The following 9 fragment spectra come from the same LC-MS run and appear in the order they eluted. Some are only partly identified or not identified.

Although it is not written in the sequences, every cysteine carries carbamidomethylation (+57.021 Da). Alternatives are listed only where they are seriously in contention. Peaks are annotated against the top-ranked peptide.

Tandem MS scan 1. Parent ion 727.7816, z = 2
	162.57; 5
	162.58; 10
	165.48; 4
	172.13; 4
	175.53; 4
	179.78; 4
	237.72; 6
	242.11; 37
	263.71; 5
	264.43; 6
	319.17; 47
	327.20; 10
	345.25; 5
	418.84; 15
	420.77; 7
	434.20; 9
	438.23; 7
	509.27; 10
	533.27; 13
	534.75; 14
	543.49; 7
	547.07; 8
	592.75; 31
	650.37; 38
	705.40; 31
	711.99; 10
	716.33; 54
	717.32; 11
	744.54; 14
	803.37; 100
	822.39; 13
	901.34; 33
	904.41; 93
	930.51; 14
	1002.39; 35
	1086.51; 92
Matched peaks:
mz,ion
319.17,y3
434.20,y4
533.27,y5
901.34,y9
1002.39,y10
716.33,y8-H3PO4
803.37,y9-H3PO4
904.41,y10-H3PO4
592.75,y12-H3PO4 2+
242.11,b3-H3PO4
Ranked matches:
* TAS(ph)LTSGGS(ph)VDGSR, favoured
* T(ph)ASLTSGGS(ph)VDGSR, outside chance
Observed mass: 1453.549 Da

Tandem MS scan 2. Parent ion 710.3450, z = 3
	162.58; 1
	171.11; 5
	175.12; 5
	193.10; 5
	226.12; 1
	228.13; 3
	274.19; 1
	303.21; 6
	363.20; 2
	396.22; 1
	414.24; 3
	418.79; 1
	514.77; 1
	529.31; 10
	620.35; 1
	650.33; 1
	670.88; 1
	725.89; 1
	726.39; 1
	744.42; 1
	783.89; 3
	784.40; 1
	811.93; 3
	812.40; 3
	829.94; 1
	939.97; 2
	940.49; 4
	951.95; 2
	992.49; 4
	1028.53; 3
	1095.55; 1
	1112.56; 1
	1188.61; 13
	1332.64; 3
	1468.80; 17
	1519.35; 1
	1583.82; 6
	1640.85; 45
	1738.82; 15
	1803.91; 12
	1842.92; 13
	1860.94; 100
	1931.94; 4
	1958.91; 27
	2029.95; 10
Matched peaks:
mz,ion
175.12,y1
303.21,y2
529.31,y4
783.89,y12 2+
1738.82,y14
1958.91,y16
171.11,b2
228.13,b3
1188.61,y9-H2O
620.35,y10-H3PO4 2+
670.88,y11-H3PO4 2+
1468.80,y12-H3PO4
1583.82,y13-H3PO4
1640.85,y14-H3PO4
1803.91,y15-H3PO4
1860.94,y16-H3PO4
Ranked matches:
* AVGYGDQTMLVQRT(ph)PEKR, probable
Calculated monoisotopic mass: 2128.0136 Da | Precursor mass error: -0.2 ppm | Source protein: non-specific serine/threonine protein kinase (LOC113077355, A0A6P6N8M0) | Observed mass: 2128.013 Da

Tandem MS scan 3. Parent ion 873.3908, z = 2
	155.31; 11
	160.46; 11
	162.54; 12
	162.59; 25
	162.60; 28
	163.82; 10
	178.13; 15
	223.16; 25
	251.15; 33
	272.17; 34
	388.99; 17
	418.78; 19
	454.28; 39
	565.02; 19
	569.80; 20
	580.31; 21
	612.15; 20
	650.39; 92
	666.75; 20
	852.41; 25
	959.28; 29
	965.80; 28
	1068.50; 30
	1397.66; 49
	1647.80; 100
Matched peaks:
mz,ion
272.17,y2
251.15,b2
580.31,b5
454.28,y4-H3PO4
852.41,y8-H3PO4
1068.50,y10-H3PO4
1397.66,y13-H3PO4
223.16,a2
Ranked matches:
* HLDTLSEEPGDLS(ph)PR, probable
Calculated monoisotopic mass: 1744.7669 Da | Precursor mass error: +0.1 ppm | Source protein: Protein phosphatase 1 regulatory subunit 1C-like isoform X2 (LOC113052873, A0A6P6KNR5) | Observed mass: 1744.767 Da

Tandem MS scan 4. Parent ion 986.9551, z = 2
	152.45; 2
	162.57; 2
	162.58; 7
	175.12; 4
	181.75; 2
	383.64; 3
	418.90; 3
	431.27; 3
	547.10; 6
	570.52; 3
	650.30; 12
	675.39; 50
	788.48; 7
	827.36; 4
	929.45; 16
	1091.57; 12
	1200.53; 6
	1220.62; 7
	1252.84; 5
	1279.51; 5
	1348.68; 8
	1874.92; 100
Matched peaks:
mz,ion
175.12,y1
431.27,y3
675.39,y5
788.48,y6
1091.57,y9
1220.62,y10
1348.68,y11
1200.53,b11-H3PO4
Ranked matches:
* T(ph)ISNEQESSELPFQKR, uncertain
* TIS(ph)NEQESSELPFQKR, outside chance
Source protein: Reticulon (LOC113049099, A0A6P6K797) | Observed mass: 1971.896 Da

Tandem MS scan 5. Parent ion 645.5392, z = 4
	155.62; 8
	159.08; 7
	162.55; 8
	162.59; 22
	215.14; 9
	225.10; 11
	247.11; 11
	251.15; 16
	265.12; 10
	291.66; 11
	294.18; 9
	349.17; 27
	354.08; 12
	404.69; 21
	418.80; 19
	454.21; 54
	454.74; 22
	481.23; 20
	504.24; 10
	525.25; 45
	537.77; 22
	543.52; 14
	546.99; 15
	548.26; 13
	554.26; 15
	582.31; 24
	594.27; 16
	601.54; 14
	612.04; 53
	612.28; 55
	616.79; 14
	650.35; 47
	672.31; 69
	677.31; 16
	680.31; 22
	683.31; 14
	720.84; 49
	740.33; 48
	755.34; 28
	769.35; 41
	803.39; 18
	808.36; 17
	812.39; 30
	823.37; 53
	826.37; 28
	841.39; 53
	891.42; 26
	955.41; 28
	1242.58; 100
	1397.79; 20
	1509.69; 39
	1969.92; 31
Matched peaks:
mz,ion
294.18,y2
454.21,y3
582.31,y4
291.66,y4 2+
349.17,y5 2+
826.37,y6
955.41,y7
1242.58,y10
672.31,y11 2+
720.84,y12 2+
680.31,y5-NH3
808.36,y6-H2O
404.69,y6-H2O 2+
1509.69,y13-H3PO4
755.34,y13-H3PO4 2+
525.25,b4-H2O
612.28,b5-H2O
683.31,b6-H2O
740.33,b7-H2O
841.39,b8-H2O
265.12,a2
159.08,internal-SA
215.14,internal-TI
225.10,internal-HS
251.15,internal-LH
Ranked matches:
* EYLHSAGTIS(ph)PTSSLEEDKCFK, probable
Calculated monoisotopic mass: 2578.1299 Da | Precursor mass error: -0.8 ppm | Observed mass: 2578.128 Da

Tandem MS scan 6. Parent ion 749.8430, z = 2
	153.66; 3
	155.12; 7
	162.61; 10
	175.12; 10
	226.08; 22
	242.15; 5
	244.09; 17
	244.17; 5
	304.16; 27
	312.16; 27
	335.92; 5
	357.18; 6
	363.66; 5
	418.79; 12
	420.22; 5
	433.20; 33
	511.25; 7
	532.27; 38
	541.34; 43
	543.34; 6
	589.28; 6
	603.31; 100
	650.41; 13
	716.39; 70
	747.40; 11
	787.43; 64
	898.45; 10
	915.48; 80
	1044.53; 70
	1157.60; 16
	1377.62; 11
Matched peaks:
mz,ion
175.12,y1
304.16,y2
433.20,y3
532.27,y4
603.31,y5
716.39,y6
787.43,y7
915.48,y8
1044.53,y9
898.45,y8-NH3
244.09,b3-H3PO4
357.18,b4-H3PO4
Ranked matches:
* SS(ph)SIEQALAVEER, uncertain
* S(ph)SSIEQALAVEER, outside chance
* SSS(ph)IEQALAVEER, outside chance
Source protein: Regulating synaptic membrane exocytosis protein 1-like isoform X3 (LOC113106397, A0A6P6PVD4) | Observed mass: 1497.671 Da

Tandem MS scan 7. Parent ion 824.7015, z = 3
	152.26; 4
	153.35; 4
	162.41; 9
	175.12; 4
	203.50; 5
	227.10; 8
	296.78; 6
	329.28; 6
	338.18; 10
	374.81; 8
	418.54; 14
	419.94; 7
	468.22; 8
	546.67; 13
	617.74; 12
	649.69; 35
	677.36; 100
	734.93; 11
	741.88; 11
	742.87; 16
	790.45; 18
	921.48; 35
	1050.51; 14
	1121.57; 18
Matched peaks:
mz,ion
175.12,y1
338.18,y2
677.36,y5
790.45,y6
921.48,y7
1050.51,y8
1121.57,y9
Ranked matches:
* YQTGS(ph)PSHDNLAAEMLPIEYR, uncertain
* YQTGSPS(ph)HDNLAAEMLPIEYR, outside chance
* YQT(ph)GSPSHDNLAAEMLPIEYR, outside chance
Source protein: Protein Hook homolog 1 isoform X1 (LOC113120972, A0A6P6RPI1) | Observed mass: 2471.083 Da

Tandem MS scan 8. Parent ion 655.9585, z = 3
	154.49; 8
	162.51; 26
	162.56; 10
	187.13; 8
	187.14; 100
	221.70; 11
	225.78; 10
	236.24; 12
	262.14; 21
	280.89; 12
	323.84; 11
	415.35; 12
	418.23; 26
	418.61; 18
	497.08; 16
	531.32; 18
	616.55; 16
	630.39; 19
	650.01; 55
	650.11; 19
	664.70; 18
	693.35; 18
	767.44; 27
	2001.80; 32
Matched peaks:
mz,ion
262.14,y2
418.23,y4
531.32,y5
630.39,y6
767.44,y7
693.35,y13-H3PO4 2+
Ranked matches:
* T(ph)LSTSGES(ph)LYHVLGVDK, outside chance
* T(ph)LSTS(ph)GESLYHVLGVDK, outside chance
* TLS(ph)TSGES(ph)LYHVLGVDK, outside chance
* TLS(ph)TS(ph)GESLYHVLGVDK, outside chance
Observed mass: 1964.854 Da

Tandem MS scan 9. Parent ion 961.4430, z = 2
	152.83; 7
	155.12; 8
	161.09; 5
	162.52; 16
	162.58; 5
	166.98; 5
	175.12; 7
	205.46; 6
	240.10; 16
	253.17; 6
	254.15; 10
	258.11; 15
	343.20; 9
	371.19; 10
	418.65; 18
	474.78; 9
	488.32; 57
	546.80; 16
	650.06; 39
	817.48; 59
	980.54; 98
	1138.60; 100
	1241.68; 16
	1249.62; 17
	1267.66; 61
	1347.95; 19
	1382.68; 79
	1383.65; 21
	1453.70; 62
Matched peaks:
mz,ion
175.12,y1
488.32,y4
817.48,y7
980.54,y8
1138.60,y10
1267.66,y11
1382.68,y12
1453.70,y13
1249.62,y11-H2O
258.11,b3-H3PO4
371.19,b4-H3PO4
Ranked matches:
* TS(ph)SIADEGTYTLDSIIR, uncertain
* TSS(ph)IADEGTYTLDSIIR, outside chance
* T(ph)SSIADEGTYTLDSIIR, outside chance
Observed mass: 1920.871 Da

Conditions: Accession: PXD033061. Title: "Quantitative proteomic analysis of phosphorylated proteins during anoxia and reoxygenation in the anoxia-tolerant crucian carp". The sample is from Carassius carassius. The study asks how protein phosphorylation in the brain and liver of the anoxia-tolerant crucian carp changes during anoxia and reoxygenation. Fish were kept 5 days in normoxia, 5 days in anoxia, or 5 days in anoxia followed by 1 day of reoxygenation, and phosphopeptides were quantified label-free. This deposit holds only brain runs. Sample details: material: brain; extract: phosphopeptides (TiO2 enrichment). For digestion, trypsin was used. Spectra were acquired on Q Exactive.